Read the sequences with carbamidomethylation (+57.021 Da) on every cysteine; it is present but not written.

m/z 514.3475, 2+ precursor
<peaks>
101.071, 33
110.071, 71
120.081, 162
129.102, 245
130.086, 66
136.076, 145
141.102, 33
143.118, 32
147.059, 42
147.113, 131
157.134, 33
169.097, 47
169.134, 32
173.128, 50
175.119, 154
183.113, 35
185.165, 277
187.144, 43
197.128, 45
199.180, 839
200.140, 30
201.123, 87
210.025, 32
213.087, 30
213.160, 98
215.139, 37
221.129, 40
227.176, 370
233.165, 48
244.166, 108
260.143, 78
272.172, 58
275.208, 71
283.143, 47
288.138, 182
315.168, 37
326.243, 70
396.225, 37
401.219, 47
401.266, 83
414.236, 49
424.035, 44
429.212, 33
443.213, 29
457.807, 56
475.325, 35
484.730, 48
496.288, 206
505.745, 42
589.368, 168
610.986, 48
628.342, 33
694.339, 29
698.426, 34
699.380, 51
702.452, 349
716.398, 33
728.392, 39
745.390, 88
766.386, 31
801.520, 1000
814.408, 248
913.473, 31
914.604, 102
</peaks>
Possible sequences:
  LIVLNSLKK [0.70]
  LLVLNSLKK [0.30]
I/L variants: identical fragment masses.
Precursor neutral mass: 1026.680 Da
Assigned peaks (top candidate): y1 (147.113), y2 (275.208), y4 (475.325), y5 (589.368), y6 (702.452), y7 (801.520), y7^2 (401.266), y8 (914.604), y8^2 (457.807), b2 (227.176), b3 (326.243), y1-18 (129.102), y1-17 (130.086), a2 (199.180), int SL-28 (173.128), int SL-18 (183.113), int IV-28 (185.165), int SL (201.123), int IV (213.160), int LNS (315.168), int VLNS (414.236)

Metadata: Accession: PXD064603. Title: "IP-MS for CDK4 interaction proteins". The biological source of the sample is Homo sapiens. The sample: strain: HEK-293T; material: cells; genotype: Flag-CDK4 overexpression; treatment: anti-Flag immunoprecipitation; time: 48 h after transfection; extract: Flag M2-agarose pull-down, SDS-PAGE. The sample was digested using trypsin. Fragmentation by HCD; spectra measured on Orbitrap Fusion Lumos.